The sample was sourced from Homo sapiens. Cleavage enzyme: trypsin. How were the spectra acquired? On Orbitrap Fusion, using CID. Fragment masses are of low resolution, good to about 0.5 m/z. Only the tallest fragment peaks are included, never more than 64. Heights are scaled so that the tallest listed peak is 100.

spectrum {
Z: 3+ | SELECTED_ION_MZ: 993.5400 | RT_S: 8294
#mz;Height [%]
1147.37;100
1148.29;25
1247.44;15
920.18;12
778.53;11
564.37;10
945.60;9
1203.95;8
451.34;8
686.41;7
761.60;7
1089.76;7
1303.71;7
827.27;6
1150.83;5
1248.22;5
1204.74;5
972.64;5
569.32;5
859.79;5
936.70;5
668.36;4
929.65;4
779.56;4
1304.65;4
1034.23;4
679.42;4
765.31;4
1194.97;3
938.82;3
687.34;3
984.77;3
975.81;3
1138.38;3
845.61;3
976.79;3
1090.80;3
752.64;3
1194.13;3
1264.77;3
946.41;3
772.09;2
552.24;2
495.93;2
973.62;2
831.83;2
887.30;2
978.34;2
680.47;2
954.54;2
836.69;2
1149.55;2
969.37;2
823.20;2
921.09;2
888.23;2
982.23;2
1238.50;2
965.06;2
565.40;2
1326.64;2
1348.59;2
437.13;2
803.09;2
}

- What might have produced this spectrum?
  GDVDVSLPEVEGEMK[+304.2071]VPDVDIK[+304.2071]
Certainty: 99%
Also possible: -

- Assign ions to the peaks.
  451.34 y1 +K[+304.2071]; 564.37 y2 +I; 679.42 y3 +D; 778.53 y4 +V; 920.18 y11++; 984.77 y12++ +E; 1034.23 y13++ +V; 1147.37 y15++ +PE; 1203.95 y16++ +L; 1247.44 y17++ +S; 686.41 b7; 1326.64 b13; 945.60 b15++ +MK[+304.2071]; 1150.83 b19++; 1264.77 b21++ +DI; 972.64 y6-H2O; 668.36 b7-H2O; 565.40 y2 isotope; 680.47 y3 isotope; 687.34 b7 isotope; 779.56 y4 isotope

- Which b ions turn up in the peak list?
  b7, b13, b15, b19 and b21.

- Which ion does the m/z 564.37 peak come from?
  Ion: y2. m/z: 564.37. Corresponds to the last 2 residues (IK), charge 1+.